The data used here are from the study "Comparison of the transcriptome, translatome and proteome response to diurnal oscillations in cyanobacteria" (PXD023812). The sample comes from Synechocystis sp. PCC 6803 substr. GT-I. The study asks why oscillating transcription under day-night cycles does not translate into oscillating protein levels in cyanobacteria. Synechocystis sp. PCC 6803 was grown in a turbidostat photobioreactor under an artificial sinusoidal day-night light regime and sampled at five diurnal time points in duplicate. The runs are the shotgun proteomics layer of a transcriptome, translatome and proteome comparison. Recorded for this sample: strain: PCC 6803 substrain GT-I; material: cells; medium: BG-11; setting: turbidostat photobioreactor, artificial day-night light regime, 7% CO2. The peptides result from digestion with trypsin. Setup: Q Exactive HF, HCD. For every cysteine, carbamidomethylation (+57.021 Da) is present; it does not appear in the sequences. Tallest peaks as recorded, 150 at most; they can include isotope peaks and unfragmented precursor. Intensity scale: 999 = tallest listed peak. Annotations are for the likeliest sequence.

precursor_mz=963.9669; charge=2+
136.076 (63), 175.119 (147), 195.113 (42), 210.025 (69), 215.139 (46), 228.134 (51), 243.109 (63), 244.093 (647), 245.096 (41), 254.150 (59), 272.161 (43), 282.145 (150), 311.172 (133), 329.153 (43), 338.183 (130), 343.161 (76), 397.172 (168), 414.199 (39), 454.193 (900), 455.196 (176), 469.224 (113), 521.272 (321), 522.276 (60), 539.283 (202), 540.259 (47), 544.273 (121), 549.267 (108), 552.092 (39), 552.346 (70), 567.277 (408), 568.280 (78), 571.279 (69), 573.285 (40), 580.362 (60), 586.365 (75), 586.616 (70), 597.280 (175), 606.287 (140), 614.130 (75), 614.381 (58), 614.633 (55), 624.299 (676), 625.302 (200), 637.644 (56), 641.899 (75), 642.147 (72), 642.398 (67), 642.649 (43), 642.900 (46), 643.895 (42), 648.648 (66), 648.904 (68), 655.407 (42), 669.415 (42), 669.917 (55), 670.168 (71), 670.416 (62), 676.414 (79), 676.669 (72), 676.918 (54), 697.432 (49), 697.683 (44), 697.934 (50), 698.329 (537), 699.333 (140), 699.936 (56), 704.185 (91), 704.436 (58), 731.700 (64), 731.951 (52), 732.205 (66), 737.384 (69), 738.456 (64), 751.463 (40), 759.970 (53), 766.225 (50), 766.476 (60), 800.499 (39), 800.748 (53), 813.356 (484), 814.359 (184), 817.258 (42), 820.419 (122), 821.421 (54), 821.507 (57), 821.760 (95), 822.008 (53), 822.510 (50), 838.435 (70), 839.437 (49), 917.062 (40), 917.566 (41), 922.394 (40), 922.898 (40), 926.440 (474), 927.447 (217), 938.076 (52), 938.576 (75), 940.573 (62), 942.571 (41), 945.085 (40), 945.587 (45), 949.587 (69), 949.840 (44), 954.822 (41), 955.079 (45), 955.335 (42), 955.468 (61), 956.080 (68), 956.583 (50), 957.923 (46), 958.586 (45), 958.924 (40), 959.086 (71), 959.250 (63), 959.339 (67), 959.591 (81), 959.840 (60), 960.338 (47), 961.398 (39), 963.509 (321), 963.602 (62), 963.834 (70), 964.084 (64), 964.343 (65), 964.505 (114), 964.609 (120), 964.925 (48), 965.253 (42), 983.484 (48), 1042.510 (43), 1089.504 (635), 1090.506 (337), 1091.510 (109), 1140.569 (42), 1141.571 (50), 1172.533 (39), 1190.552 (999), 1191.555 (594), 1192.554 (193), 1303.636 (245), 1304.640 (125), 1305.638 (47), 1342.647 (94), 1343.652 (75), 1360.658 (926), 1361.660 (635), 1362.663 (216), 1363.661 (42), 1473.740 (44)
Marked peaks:
ion	m/z
Y immonium	136.076
y1	175.119
int(LT)	215.139
int(GLG)	228.134
int(ADG)	244.093
int(ADG) isotope	245.096
a3	254.150
int(GLT)	272.161
b3	282.145
y2	338.183
int(VADG)	343.161
b4	397.172
b5	454.193
b5 isotope	455.196
y3	469.224
a6	539.283
y4	540.259
b6-H2O	549.267
b6	567.277
b6 isotope	568.280
y5	597.280
b7-H2O	606.287
b7	624.299
b7 isotope	625.302
y6	698.329
y6 isotope	699.333
b8	737.384
y7	813.356
y7 isotope	814.359
b9-H2O	820.419
b9-H2O isotope	821.421
b9	838.435
b9 isotope	839.437
y8	926.440
y8 isotope	927.447
b10-H2O	983.484
y9	1089.504
y9 isotope	1090.506
y9 2nd isotope	1091.510
y10-H2O	1172.533
y10	1190.552
y10 isotope	1191.555
y10 2nd isotope	1192.554
y11	1303.636
y11 isotope	1304.640
y11 2nd isotope	1305.638
y12-H2O	1342.647
y12-H2O isotope	1343.652
y12	1360.658
y12 isotope	1361.660
y12 2nd isotope	1362.663
y12 3rd isotope	1363.661
y13	1473.740
Ranking:
1. (-17.03)-QVADGLGLTYLDTGAMYR	0.99
Elemental formula: C85H131N21O28S
Calculated mass: 1925.9193 Da
Precursor mass error: -0.0 ppm
Explained intensity: 67%
Bonds covered: 15 of 17
From protein: Bifunctional pantoate ligase/cytidylate kinase (panC/cmk, Q55074)
Protein positions: 308-325
Taxon: Synechocystis sp.
Precursor neutral mass: 1925.919 Da
Order taken from the database: Q1-A3